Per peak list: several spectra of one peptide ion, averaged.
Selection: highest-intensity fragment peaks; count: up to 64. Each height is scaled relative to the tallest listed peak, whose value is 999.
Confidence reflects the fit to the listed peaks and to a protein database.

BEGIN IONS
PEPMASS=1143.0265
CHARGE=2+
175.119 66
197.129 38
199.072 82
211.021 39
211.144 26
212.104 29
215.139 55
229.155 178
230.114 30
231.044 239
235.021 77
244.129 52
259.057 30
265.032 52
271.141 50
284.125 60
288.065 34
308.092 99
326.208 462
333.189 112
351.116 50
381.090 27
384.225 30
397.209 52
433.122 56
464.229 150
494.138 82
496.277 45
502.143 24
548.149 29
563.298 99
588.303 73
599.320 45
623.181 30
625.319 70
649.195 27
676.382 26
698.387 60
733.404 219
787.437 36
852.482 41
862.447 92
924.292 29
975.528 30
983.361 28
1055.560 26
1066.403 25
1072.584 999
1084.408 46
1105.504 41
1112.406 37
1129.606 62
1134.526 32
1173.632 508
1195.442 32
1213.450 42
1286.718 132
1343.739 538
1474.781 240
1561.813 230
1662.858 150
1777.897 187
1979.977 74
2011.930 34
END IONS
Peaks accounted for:
- 175.119: y1
- 333.189: y3
- 397.209: int PLEG
- 464.229: y4
- 563.298: y5
- 676.382: y6
- 733.404: y7
- 862.447: y8
- 975.528: y9
- 1055.560: y10-NH3
- 1072.584: y10
- 1134.526: parent-NH3²⁺
- 1173.632: y11
Call: N[Deamidated]GTSIDTSM[Oxidation]GMTPLEGLVMGTR (fairly high, 85%); else N[Deamidated]GTSIDTSMGM[Oxidation]TPLEGLVMGTR (very low, 10%)
PTMs: deamidation on N1 and oxidation on M9
Calculated monoisotopic mass: 2284.0385 Da
Residues whose order the peaks leave open: N1-M11, G20-T21

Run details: Species of origin: Escherichia coli. The spectra were recorded with HCD fragmentation.